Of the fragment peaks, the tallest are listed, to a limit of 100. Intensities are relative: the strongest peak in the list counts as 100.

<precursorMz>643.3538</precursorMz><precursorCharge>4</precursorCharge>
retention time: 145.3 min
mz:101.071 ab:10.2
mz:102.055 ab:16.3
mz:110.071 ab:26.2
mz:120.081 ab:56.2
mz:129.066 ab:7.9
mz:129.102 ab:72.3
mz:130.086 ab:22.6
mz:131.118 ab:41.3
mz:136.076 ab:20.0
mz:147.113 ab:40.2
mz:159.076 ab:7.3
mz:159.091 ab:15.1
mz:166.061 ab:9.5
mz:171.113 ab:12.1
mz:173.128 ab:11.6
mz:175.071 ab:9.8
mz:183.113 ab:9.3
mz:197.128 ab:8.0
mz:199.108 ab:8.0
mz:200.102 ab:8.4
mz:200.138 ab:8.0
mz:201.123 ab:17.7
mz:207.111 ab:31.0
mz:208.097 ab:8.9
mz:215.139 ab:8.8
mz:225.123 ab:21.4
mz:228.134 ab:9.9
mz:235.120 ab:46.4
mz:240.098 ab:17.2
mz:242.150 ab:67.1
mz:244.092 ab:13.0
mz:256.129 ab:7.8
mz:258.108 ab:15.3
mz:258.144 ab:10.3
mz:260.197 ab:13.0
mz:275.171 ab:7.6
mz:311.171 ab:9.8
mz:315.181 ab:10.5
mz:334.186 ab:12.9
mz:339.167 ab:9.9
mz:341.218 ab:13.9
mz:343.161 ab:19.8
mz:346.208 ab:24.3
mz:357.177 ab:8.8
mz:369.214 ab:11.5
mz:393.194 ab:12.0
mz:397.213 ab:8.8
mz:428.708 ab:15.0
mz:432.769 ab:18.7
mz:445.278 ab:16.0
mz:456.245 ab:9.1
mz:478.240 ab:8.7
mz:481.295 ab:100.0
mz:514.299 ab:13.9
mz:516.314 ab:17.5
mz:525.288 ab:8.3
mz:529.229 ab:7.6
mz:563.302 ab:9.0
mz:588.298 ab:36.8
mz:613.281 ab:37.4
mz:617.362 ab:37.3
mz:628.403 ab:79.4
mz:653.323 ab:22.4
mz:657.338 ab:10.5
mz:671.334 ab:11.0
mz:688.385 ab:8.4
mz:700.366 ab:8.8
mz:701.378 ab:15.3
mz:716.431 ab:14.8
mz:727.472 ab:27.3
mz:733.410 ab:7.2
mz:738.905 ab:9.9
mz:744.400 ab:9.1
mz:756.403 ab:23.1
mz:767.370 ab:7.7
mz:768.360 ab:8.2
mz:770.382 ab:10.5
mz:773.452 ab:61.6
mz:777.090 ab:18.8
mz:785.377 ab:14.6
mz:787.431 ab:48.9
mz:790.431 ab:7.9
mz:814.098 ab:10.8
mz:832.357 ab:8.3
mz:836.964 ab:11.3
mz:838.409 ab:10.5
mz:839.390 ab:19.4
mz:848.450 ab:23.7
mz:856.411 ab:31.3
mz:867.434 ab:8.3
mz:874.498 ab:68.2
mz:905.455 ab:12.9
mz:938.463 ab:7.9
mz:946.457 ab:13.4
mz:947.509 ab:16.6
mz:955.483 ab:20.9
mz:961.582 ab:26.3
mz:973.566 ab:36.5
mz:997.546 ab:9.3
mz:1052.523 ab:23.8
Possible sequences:
1. LQVDQWKVPTGLEDPHVPASLLK, confident, 99%
PTMs: none; Calculated mass: 2569.3904 Da; Matched intensity: 40%; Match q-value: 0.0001; Protein: Rho GTPase-activating protein 39 (ARHGAP39, Q9C0H5); Location: 945-967; Measured neutral mass: 2569.386 Da
Peak labels:
101.071	Imm-Q
102.055	Imm-E
110.071	Imm-H
129.102	y1-H2O
130.086	y1-NH3
147.113	y1
159.091	Imm-W
225.123	b2-NH3
242.150	b2
256.129	int. PTG
260.197	y2
334.186	int. PHV
341.218	b3
343.161	int. QVD
369.214	int. PTGL
432.769	y8 2+
456.245	b4
481.295	y9 2+
525.288	y15 3+
613.281	int. PTGLED
628.403	y6
688.385	y13 2+
727.472	y7
738.905	y14 2+
770.382	b6
777.090	y21 3+
787.431	y15 2+
836.964	y16 2+
961.582	y9
997.546	b8

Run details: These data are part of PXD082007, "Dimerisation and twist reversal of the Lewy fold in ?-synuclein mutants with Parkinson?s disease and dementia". Species: Homo sapiens. Conditions of this sample: material: brain; extract: sarkosyl-insoluble fraction; method: label-free LC-MS/MS, Q Exactive Plus. Enzymatic digestion was performed using trypsin. Fragmentation by HCD.